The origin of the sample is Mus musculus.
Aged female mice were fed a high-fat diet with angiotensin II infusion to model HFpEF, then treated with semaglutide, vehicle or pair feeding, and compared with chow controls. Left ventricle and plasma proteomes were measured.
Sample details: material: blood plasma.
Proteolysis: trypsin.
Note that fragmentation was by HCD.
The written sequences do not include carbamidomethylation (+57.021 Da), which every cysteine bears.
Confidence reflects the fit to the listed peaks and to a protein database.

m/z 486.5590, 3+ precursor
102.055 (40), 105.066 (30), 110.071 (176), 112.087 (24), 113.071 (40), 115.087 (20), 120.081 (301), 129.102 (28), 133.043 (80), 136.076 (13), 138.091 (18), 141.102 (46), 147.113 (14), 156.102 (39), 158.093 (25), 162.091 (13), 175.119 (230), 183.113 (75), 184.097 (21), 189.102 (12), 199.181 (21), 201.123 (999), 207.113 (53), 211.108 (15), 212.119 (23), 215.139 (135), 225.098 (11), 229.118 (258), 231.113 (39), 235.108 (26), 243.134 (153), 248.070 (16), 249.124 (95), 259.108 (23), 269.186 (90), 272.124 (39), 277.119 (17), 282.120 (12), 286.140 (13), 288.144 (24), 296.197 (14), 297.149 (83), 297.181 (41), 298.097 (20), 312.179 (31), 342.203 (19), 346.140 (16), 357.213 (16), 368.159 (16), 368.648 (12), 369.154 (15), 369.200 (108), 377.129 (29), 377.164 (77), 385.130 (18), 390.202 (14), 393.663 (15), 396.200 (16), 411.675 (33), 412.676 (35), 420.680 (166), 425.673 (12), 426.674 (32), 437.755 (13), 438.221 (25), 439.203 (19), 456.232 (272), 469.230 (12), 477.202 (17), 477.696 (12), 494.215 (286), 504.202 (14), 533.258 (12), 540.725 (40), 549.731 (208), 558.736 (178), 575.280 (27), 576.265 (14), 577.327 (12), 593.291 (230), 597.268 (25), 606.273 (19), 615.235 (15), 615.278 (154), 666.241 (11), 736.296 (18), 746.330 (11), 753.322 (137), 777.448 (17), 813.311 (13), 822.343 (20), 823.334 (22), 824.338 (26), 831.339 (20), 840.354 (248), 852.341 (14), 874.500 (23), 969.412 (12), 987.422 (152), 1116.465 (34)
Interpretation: DLLEFSCHSGHR
Conf.: secure, 99%
Not ruled out: none found
PTMs: only the fixed ones
Elemental formula: C61H92N20O20S
Mass error: +2.3 ppm
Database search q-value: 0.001
From protein: Complement factor H (Cfh, P06909)
Organism: Mus musculus
Cleavage: one end was not made by the enzyme
Order taken from the database: D1-L2
Ions assigned: 102.055: imm. E | 110.071: imm. H | 112.087: imm. R-NH3 | 120.081: imm. F | 133.043: imm. C(cam) | 158.093: y1-NH3+ | 175.119: y1+ | 201.123: a2+ | 207.113: int FS-CO | 211.108: b2-H2O+ | 215.139: int LE-CO | 225.098: int HS | 229.118: b2+ | 235.108: int FS | 243.134: int LE | 248.070: int SC | 249.124: int EF-CO | 259.108: int EF-H2O | 277.119: int EF | 282.120: int HSG | 288.144: y5-H2O++ | 297.149: y5++ | 298.097: int CH | 312.179: y2+ | 342.203: b3+ | 368.159: y6-H2O++ | 368.648: y6-NH3++ | 369.200: y3+ | 377.164: y6++ | 385.130: int SCH | 390.202: int LEF | 411.675: y7-H2O++ | 420.680: y7++ | 438.221: y4-H2O+ | 439.203: y4-NH3+ | 456.232: y4+ | 494.215: y8++ | 549.731: y9-H2O++ | 558.736: y9++ | 575.280: y5-H2O+ | 576.265: y5-NH3+ | 593.291: y5+ | 606.273: y10-H2O++ | 615.278: y10++ | 736.296: y6-NH3+ | 753.322: y6+ | 822.343: y7-H2O+ | 823.334: y7-NH3+ | 840.354: y7+ | 969.412: y8-H2O+ | 987.422: y8+ | 1116.465: y9+